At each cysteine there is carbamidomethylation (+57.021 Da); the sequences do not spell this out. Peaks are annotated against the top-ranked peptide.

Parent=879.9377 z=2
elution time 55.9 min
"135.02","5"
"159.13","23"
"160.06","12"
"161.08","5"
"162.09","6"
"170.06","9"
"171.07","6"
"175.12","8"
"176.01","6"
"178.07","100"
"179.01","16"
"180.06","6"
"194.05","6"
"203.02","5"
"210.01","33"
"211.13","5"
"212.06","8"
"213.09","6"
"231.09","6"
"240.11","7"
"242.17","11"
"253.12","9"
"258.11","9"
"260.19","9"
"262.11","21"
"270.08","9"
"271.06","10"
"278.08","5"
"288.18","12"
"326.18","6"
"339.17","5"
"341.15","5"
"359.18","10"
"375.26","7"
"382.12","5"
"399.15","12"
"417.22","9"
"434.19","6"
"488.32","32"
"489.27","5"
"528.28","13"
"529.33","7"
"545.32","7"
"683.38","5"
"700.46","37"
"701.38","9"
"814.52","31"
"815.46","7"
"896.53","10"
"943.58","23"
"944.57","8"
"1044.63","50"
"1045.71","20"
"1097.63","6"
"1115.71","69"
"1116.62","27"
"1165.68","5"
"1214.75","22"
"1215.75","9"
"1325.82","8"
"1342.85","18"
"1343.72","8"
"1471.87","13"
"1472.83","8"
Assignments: 175.12 (y1 +R); 262.11 (y2 +S); 375.26 (y3 +I); 488.32 (y4 +L); 700.46 (y6 +PD); 814.52 (y7 +N); 943.58 (y8 +E); 1044.63 (y9 +T); 1115.71 (y10 +A); 1214.75 (y11 +V); 1342.85 (y12 +Q); 1471.87 (y13 +E); 288.18 (b2 +WT); 417.22 (b3 +E); 545.32 (b4 +Q); 683.38 (y6-17); 1097.63 (y10-18); 1325.82 (y12-17); 270.08 (b2-18); 528.28 (b4-17); 260.19 (a2); 399.15 (b3-18 or y7-18^2); 489.27 (y4+i); 701.38 (y6+i); 815.46 (y7+i); 944.57 (y8+i); 1045.71 (y9+i); 1116.62 (y10+i); 1215.75 (y11+i); 1343.72 (y12+i); 1472.83 (y13+i)
Proposed peptide: WTEQVATENPDLISR (almost certain)
PTMs: none
Chemical formula: C76H119N21O27
Theoretical neutral mass: 1757.8584 Da
Precursor mass error: +1.4 ppm

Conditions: Proteolysis was carried out with trypsin. Fragmentation technique: HCD. Fragments were measured at unit resolution, so match them within 0.5 m/z.